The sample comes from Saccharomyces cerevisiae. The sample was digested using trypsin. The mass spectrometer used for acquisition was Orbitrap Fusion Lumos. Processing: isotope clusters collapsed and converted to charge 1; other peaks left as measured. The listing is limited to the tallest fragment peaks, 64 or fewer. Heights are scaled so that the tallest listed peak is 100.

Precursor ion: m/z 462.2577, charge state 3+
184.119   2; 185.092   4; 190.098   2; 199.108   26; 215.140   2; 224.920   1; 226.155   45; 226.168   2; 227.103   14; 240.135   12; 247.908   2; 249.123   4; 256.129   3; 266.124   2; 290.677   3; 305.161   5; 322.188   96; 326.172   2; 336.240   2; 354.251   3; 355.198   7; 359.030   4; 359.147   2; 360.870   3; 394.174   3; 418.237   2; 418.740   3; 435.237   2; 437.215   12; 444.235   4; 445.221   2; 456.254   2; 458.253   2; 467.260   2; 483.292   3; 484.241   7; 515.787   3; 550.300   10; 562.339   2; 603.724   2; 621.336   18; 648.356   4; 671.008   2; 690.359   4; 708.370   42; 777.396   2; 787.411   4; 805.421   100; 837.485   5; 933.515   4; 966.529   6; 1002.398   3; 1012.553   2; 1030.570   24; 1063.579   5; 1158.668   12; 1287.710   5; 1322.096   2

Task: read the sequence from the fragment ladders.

Precursor (3+) at m/z 462.2577: neutral mass 1383.751 Da.

y ions, from the C-terminus, starting at water plus a proton (19.018):
y2 322.188: +303.170 = a gap that fits F + R (order open)
y3 437.215: +115.027 = D
y4 550.300: +113.085 = L/I
y5 621.336: +71.036 = A
y6 708.370: +87.034 = S
y7 805.421: +97.051 = P
y8 933.515: +128.094 = K
y9 1030.570: +97.055 = P
y10 1158.668: +128.098 = K
y11 1287.710: +129.042 = E
From the final y ion to the whole peptide (MH+): 97.05 = P

b series, read from the N-terminus, beginning at a proton (1.007):
b2 227.103: +226.096 = a gap that fits E + P (order open)
b3 355.198: +128.095 = K
b? 1063.579: +708.381 = a gap that this step does not resolve
Last b ion to MH+ minus water: 303.17 = a gap that fits F + R (order open)

Result: PEKPKPSALD[gap 303.170], incomplete where a mass is shown. Each L may be isoleucine.

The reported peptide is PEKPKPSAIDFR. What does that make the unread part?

Gap 303.170 -> FR (303.170)
Calculated mass 1383.751 Da; observed 1383.751 Da.

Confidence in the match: confident, 99%
Ions assigned: [(322.188, "y2"), (437.215, "y3"), (550.300, "y4"), (621.336, "y5"), (708.370, "y6"), (805.421, "y7"), (933.515, "y8"), (467.260, "y8++"), (1030.570, "y9"), (515.787, "y9++"), (1158.668, "y10"), (1287.710, "y11"), (227.103, "b2"), (355.198, "b3"), (290.677, "b5++"), (418.237, "b8++"), (1063.579, "b10"), (305.161, "y2-NH3"), (690.359, "y6-H2O"), (787.411, "y7-H2O"), (458.253, "y8-H2O++"), (1012.553, "y9-H2O"), (562.339, "b5-H2O"), (199.108, "a2"), (456.254, "p-H2O+++"), (185.092, "internal PS"), (226.155, "internal KP"), (256.129, "internal PSA"), (354.251, "internal KPK"), (483.292, "internal EKPK"), (484.241, "internal PSAID")]